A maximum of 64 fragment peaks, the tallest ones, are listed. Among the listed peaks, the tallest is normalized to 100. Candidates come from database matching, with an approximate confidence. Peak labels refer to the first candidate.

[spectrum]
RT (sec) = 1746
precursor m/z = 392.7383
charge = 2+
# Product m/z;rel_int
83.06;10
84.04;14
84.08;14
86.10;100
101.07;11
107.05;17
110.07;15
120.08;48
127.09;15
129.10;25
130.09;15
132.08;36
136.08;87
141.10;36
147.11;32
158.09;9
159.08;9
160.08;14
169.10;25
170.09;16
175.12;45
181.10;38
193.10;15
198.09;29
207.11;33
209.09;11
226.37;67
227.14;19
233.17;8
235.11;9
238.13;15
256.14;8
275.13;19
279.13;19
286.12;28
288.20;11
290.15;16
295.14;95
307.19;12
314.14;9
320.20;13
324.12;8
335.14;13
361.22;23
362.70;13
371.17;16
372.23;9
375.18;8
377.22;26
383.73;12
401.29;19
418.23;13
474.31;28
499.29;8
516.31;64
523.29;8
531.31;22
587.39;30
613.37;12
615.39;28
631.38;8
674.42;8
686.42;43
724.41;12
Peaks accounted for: 84.04 immonium Q-NH3, 86.10 immonium L/I, 101.07 a1, 158.09 y1-NH3, 170.09 a2, 175.12 y1, 198.09 b2, 320.20 y6-NH3++, 361.22 y3, 383.73 p-H2O++, 474.31 y4, 587.39 y5
Suggested sequence: QS(-h2o)ILSVR
Conf.: 45%
Close rivals: another sequence or form (confidence 55%)

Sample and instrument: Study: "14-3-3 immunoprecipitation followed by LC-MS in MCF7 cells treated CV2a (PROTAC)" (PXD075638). The biological source of the sample is Homo sapiens. Sample conditions: strain: MCF7; material: cells; extract: pan-14-3-3 immunoprecipitation. Proteins were proteolysed with trypsin. MS/MS on Orbitrap Exploris 480, fragmentation by HCD.